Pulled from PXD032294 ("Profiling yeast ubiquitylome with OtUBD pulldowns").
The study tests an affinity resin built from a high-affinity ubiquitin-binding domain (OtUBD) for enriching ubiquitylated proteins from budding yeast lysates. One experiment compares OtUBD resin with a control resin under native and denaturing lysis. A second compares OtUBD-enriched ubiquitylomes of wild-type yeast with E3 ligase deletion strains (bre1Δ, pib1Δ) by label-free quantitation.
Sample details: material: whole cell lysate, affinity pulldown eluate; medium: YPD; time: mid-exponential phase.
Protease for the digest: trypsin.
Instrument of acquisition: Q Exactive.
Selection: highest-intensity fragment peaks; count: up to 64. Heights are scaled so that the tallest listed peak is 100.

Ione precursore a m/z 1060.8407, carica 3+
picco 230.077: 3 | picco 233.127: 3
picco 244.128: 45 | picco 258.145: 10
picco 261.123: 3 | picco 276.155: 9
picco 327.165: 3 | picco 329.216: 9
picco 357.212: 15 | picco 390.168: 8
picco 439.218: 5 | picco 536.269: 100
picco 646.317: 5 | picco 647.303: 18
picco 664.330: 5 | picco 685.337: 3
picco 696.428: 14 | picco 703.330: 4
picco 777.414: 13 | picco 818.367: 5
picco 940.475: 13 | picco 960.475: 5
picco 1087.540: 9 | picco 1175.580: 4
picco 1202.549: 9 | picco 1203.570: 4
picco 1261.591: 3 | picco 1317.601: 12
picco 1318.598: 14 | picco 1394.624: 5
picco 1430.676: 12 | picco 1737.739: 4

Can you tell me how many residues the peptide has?
The peptide is 27 residues long.

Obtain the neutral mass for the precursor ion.
In daltons, 3179.500, from (m/z − 1.00728) × 3.

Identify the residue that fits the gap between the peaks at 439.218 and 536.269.
The two peaks differ by 97.051; this matches proline (P), residue mass 97.053.

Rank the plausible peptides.
TAALPTQNYVDSIDNFLDDFYLQPYEK, firm, 99%

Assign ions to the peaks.
230.077 (int(DN)) | 233.127 (int(PY-CO)) | 244.128 (b3+) | 258.145 (y2-H2O+) | 261.123 (int(PY)) | 276.155 (y2+) | 327.165 (int(PTQ)) | 329.216 (a4+) | 357.212 (b4+) | 390.168 (int(PYE)) | 439.218 (y3+) | 536.269 (y4+) | 646.317 (y5-H2O+) | 647.303 (y5-NH3+) | 664.330 (y5+) | 777.414 (y6+) | 940.475 (y7+) | 960.475 (b9+) | 1087.540 (y8+) | 1261.591 (b12+) | 1317.601 (y10+) | 1318.598 (y10+ M+1) | 1430.676 (y11+)